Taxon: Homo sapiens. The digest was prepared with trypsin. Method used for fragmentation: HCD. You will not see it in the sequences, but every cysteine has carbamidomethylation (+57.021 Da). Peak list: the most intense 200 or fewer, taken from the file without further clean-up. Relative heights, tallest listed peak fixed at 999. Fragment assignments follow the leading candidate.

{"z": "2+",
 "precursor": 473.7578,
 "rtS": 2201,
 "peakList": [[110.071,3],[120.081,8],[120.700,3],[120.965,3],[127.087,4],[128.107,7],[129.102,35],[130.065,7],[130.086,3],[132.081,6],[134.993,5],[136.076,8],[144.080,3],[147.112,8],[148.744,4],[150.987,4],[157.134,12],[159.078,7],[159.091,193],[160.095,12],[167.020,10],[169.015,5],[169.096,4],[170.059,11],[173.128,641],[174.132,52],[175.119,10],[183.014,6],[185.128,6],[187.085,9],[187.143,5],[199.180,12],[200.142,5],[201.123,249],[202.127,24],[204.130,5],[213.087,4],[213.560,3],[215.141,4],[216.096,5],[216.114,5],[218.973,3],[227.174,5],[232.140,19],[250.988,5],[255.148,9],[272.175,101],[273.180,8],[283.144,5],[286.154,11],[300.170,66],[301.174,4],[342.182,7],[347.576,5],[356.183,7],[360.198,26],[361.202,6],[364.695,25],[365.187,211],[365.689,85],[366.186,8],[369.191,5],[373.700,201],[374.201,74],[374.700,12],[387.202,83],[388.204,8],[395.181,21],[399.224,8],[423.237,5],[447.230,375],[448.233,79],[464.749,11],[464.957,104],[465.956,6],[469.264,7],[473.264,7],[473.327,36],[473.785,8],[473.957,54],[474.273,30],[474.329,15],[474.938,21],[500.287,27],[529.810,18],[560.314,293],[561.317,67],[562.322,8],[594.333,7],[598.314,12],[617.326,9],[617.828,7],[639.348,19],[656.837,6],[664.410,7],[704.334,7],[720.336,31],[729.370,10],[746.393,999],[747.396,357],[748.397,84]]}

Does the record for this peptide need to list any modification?
Nope.

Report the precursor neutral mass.
945.501 Da, obtained as 2 × (m/z − 1.00728).

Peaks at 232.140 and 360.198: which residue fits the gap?
Measured gap 128.058 versus residue mass 128.059: a match to glutamine (Q).

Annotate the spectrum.
175.119 is y1, 232.140 is y2, 360.198 is y3, 447.230 is y4, 560.314 is y5, 746.393 is y6, 373.700 is y6++, 423.237 is y7++, 201.123 is b2, 387.202 is b3, 500.287 is b4, 729.370 is y6-NH3, 364.695 is y6-H2O++, 365.187 is y6-NH3++, 369.191 is b3-H2O, 173.128 is a2, 464.749 is p-H2O++, 216.096 is internal SQ, 272.175 is internal WL-CO, 286.154 is internal VW, 300.170 is internal WL, 159.091 is W immonium, 160.095 is W immonium M+1, 174.132 is a2 M+1, 202.127 is b2 M+1, 273.180 is internal WL-CO M+1, 301.174 is internal WL M+1, 361.202 is y3 M+1, 365.689 is y6-NH3++ M+1, 374.201 is y6++ M+1, 374.700 is y6++ M+2, 388.204 is b3 M+1, 448.233 is y4 M+1, 561.317 is y5 M+1, 562.322 is y5 M+2, 747.396 is y6 M+1, 748.397 is y6 M+2

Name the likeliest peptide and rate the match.
* TVWLSQGR | 0.99

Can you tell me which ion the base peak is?
The ion y6 accounts for m/z 746.393: the last 6 residues (WLSQGR), charge 1+.

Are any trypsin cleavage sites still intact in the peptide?
Zero missed sites.